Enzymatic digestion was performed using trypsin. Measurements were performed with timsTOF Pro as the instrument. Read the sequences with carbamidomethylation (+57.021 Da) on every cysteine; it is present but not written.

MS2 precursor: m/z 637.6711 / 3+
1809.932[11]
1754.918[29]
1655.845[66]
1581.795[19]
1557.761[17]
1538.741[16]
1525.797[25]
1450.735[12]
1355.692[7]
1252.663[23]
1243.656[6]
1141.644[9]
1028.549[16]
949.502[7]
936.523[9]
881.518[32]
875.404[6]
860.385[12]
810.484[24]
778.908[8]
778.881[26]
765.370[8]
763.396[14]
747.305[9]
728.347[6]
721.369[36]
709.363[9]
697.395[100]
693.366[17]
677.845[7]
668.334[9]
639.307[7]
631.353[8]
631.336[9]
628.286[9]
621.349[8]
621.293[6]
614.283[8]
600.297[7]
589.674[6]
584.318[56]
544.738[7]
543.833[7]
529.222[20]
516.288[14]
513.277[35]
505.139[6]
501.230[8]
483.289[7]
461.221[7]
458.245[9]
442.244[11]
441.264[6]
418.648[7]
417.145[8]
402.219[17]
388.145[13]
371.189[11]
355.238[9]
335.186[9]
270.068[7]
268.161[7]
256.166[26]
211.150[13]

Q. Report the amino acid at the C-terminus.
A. Lysine [K].

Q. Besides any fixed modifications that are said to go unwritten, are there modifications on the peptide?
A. Yes, oxidation on M10.

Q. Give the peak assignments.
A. b_3 (256.17) | b_4 (355.24) | y_9^2+ (441.26) | y_4 (442.24) | y_5 (513.28) | y_6 (584.32) | y_7 (697.40) | y_14^2+ (721.37) | y_15^2+ (778.88) | y_8 (810.48) | y_9 (881.52) | y_10 (1028.55) | y_11 (1141.64) | y_12-NH3 (1252.66) | y_15-H2O (1538.74) | y_16 (1655.85) | y_17 (1754.92)

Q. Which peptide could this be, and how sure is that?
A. {"GVVVDGDQIM[Oxidation]AIIAAASHK": "99%"}